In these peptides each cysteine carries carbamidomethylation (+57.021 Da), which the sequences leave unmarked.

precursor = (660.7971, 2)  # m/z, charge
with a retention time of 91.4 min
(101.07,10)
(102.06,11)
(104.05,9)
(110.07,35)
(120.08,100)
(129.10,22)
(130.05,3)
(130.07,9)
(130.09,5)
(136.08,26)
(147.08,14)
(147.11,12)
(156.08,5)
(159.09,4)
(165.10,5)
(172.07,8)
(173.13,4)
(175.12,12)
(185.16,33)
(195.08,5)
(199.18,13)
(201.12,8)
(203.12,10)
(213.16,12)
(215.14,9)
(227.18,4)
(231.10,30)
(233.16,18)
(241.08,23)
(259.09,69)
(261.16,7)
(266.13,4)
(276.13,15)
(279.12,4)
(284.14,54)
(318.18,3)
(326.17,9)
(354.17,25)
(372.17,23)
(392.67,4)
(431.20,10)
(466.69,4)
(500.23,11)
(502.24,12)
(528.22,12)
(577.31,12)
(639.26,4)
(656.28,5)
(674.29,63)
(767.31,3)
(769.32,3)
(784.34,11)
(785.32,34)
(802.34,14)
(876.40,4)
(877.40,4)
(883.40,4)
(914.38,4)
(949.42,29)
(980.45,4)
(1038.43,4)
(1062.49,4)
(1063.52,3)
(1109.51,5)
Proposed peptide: EELFQGDAFHQ - 99%
Modifications: none
Explained intensity: 67%
Backbone bonds with an ion: 8 of 10
From protein: Glucose-6-phosphate 1-dehydrogenase (G6PD, P11413)
Peak assignments: 101.07 = Imm-Q, 102.06 = a1, 110.07 = Imm-H, 120.08 = Imm-F, 130.05 = y1-NH3, 147.08 = y1, 231.10 = a2, 233.16 = int(LF-CO), 241.08 = b2-H2O, 259.09 = b2, 261.16 = int(LF), 266.13 = y2-H2O, 276.13 = int(FQ), 284.14 = y2, 354.17 = b3-H2O, 372.17 = b3, 392.67 = y7-H2O²⁺, 431.20 = y3, 466.69 = y8-NH3²⁺, 502.24 = y4, 656.28 = y6-H2O, 674.29 = y6, 784.34 = y7-H2O, 785.32 = y7-NH3, 802.34 = y7, 949.42 = y8, 1062.49 = y9

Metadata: The material is from Homo sapiens. Recorded for this sample: material: peripheral blood mononuclear cell nuclear extract; treatment: none (nuclear proteome); extract: nuclear extract, FASP digest; method: label-free, SAX fractionation; fraction: SAX pH 4. Fragmentation used: HCD.